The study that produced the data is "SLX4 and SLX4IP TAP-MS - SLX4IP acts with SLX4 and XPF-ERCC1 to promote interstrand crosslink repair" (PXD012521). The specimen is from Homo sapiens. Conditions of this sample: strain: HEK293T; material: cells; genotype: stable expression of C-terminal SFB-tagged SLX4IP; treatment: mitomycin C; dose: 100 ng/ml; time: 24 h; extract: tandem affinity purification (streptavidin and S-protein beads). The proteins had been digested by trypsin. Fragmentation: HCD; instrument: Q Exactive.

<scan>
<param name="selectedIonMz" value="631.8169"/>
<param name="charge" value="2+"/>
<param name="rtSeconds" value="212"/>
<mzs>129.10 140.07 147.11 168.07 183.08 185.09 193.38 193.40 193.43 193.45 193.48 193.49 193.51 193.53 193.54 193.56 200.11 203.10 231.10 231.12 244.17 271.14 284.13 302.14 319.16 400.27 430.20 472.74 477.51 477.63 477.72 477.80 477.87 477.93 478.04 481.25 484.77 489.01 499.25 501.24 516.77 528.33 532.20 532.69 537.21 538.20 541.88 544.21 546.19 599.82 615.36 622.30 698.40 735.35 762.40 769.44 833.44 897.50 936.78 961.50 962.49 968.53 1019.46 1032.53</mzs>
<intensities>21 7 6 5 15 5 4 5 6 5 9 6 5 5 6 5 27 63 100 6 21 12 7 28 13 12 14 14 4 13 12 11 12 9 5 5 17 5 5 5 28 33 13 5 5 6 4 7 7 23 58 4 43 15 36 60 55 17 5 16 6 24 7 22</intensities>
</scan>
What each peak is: 129.10 [y1-H2O+], 147.11 [y1+], 200.11 [internal AQ], 203.10 [a2+], 231.10 [b2+], 244.17 [y2+], 271.14 [internal AQA], 284.13 [b3-H2O+], 302.14 [b3+], 400.27 [y3+], 430.20 [b4+], 472.74 [y9-NH3++], 481.25 [y9++], 484.77 [y10-CH4SO++], 501.24 [b5+], 516.77 [y10++], 528.33 [y5+], 599.82 [parent-CH4SO++], 615.36 [y6+], 698.40 [y7-CH4SO+], 762.40 [y7+], 769.44 [y8-CH4SO+], 833.44 [y8+], 897.50 [y9-CH4SO+], 961.50 [y9+], 968.53 [y10-CH4SO+], 1019.46 [b10+], 1032.53 [y10+]
ID: TEAQAM[Oxidation]SGARPK, probability 99%
Calculated monoisotopic mass: 1261.6085 Da
Error: +8.5 ppm
Bond coverage: 9 of 11
Measured neutral mass: 1261.619 Da
Stretches of unproven order: T1-E2, G8-A9